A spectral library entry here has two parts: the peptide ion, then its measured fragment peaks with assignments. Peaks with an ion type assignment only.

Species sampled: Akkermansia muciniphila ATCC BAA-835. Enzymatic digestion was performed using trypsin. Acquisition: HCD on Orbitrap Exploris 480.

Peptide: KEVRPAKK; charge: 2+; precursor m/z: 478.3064
101.108 | 69 a1; 102.055 | 39 immonium E; 112.087 | 49 immonium R-NH3; 129.102 | 999 y1-H2O; 129.114 | 64 immonium R; 130.087 | 296 y1-NH3; 147.113 | 492 y1; 240.134 | 124 b2-H2O; 258.147 | 40 b2; 275.210 | 58 y2
297.192 | 46 internal PAK; 396.742 | 118 b7-NH3²⁺; 405.254 | 249 b7²⁺; 405.750 | 114 y7-NH3²⁺; 414.265 | 175 y7²⁺; 443.300 | 56 y4; 469.802 | 834 parent-NH3²⁺; 513.313 | 92 b4; 599.402 | 52 y5; 681.410 | 270 b6
698.463 | 533 y6; 792.469 | 156 b7-NH3; 809.501 | 843 b7; 827.512 | 954 y7
Reliability: high, 99%

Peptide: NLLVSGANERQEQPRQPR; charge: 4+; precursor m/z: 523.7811
175.121 | 13 y1; 185.164 | 57 internal LV-CO; 200.139 | 367 a2; 213.161 | 22 internal LV; 228.134 | 133 b2; 324.196 | 13 b3-NH3; 341.218 | 79 b3; 382.222 | 10 y3-H2O; 391.227 | 56 y6²⁺; 519.527 | 20 parent-NH3⁴⁺
519.773 | 13 y8²⁺; 551.612 | 424 y14³⁺; 584.635 | 731 y15³⁺; 589.312 | 11 y9-NH3²⁺; 597.830 | 17 y9²⁺; 622.329 | 999 y16³⁺; 636.354 | 14 y5-NH3; 660.025 | 29 y17³⁺; 710.854 | 23 y11-NH3²⁺; 746.382 | 13 y12-NH3²⁺
774.881 | 44 y13-NH3²⁺; 783.396 | 16 y13²⁺; 818.401 | 149 y14-NH3²⁺; 826.920 | 41 y14²⁺; 827.418 | 56 y14²⁺ M+1; 867.941 | 22 y15-NH3²⁺; 876.446 | 18 y15²⁺
Reliability: high, 99%